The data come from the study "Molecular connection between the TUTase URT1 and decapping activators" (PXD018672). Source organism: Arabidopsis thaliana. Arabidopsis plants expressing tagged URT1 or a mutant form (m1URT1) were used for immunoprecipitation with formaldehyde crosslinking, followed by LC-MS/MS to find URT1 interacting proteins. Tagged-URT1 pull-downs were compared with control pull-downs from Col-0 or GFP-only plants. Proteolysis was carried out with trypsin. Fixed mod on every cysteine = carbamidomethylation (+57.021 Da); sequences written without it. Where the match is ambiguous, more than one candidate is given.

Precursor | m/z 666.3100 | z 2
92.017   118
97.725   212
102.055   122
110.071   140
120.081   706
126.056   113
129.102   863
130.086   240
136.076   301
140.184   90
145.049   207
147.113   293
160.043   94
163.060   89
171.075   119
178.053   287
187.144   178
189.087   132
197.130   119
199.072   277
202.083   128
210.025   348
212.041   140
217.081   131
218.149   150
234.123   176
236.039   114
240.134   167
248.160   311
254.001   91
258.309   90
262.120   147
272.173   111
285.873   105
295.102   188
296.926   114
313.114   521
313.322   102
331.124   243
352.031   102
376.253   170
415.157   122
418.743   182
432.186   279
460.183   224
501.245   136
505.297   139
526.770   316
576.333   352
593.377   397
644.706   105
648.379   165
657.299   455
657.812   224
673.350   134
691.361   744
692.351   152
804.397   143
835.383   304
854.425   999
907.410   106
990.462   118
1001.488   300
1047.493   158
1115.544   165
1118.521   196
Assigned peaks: 102.055 a1; 120.081 imm F; 129.102 y1-H2O; 130.086 y1-NH3; 136.076 imm Y; 147.113 y1; 189.087 a2; 199.072 b2-H2O; 202.083 SN internal; 217.081 b2; 234.123 NF-CO internal; 248.160 y2; 262.120 NF internal; 313.114 b3-H2O; 331.124 b3; 376.253 y3; 460.183 b4-H2O; 501.245 y8²⁺; 505.297 y4; 576.333 y5; 657.299 precursor-H2O²⁺; 673.350 y6-H2O; 691.361 y6; 854.425 y7; 1001.488 y8; 1115.544 y9
ID: ESNFYDAEKTK [0.99]
PTMs: none | Precursor mass error: +1.0 ppm | Explained intensity: 56% | Bonds covered: 9 of 10 | Observed mass: 1330.605 Da | Order not fixed by the main ion series: E1-S2